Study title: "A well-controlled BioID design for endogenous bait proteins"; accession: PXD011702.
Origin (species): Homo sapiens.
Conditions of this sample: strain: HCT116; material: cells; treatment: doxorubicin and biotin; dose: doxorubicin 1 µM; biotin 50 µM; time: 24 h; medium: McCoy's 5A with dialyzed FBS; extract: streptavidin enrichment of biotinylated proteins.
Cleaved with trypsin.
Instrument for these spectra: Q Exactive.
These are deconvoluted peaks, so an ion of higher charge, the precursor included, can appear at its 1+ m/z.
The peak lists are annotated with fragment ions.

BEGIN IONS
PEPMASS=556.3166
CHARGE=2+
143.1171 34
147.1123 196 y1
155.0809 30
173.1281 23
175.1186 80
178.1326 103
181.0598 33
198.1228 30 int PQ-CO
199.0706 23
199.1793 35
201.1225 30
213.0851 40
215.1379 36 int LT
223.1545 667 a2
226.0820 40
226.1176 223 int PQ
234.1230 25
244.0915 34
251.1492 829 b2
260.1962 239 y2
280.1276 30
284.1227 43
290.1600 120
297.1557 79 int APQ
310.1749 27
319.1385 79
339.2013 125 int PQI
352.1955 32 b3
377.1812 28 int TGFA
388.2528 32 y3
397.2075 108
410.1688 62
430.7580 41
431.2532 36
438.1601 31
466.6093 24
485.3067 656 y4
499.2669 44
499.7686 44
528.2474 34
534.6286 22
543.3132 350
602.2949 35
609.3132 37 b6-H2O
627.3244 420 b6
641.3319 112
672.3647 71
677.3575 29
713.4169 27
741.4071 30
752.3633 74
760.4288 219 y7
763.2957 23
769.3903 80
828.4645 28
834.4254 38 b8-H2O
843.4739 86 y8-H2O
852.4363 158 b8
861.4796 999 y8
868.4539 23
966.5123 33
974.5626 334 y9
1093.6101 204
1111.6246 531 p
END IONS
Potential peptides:
- HLTGFAPQIK	99%
PTMs: none
Molecular formula: C52H82N14O13
Theoretical neutral mass: 1110.6186 Da
Precursor mass error: +0.1 ppm
Matched intensity: 71%
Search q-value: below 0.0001
Source protein: Dynamin-binding protein (DNMBP, Q6XZF7)
Protein positions: 1010-1019
Measured neutral mass: 1110.619 Da